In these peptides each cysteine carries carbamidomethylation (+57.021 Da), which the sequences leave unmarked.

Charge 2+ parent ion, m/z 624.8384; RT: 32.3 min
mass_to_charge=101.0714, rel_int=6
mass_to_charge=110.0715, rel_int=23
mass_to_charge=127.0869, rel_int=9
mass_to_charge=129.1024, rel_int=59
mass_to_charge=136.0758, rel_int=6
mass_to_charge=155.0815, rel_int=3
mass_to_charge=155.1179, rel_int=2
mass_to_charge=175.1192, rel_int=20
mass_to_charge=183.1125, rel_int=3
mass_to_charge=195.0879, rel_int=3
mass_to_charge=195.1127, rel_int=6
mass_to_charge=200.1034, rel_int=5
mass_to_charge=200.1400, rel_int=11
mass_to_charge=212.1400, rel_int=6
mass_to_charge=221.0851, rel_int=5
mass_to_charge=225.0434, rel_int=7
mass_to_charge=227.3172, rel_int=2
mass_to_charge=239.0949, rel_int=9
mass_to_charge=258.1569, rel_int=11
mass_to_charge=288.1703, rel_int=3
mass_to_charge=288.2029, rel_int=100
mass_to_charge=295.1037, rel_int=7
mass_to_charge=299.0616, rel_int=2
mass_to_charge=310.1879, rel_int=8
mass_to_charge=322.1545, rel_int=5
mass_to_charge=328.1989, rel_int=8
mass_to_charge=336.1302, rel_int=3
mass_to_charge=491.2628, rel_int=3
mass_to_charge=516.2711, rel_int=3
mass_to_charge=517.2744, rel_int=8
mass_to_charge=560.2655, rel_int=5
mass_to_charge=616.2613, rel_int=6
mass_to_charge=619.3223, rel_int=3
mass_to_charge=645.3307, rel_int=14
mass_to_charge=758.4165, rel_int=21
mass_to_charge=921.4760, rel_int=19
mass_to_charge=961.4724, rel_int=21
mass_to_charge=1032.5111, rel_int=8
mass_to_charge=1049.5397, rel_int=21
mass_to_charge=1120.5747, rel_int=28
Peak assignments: 101.0714 (Q immonium) | 136.0758 (Y immonium) | 175.1192 (y1) | 183.1125 (b2-NH3) | 200.1034 (internal AQ) | 200.1400 (b2) | 288.2029 (y2) | 310.1879 (b3-H2O) | 328.1989 (b3) | 491.2628 (b4) | 516.2711 (y8-H2O^2) | 517.2744 (y4) | 645.3307 (y5) | 758.4165 (y6) | 921.4760 (y7) | 961.4724 (b8) | 1032.5111 (y8-NH3) | 1049.5397 (y8) | 1120.5747 (y9)
Best candidate: KAQYLQNDIR, 0.99
Chemical formula: C54H89N17O17; Monoisotopic mass: 1247.6622 Da; Error: +0.0 ppm; Explained intensity: 63%; Backbone bonds with an ion: 8 of 9; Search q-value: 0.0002; Protein match: DSBA-like thioredoxin domain-containing protein (GSTK1, A0ABI7Y9V5); Residues: 62-71; Species: Felis catus; Stretches of unproven order: N7-D8

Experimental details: Sample from Felis catus. Sample conditions: strain: domestic short hair; material: kidney; health: AA amyloidosis with renal failure; setting: animal shelter. Digested with trypsin. Acquired on Q Exactive with HCD.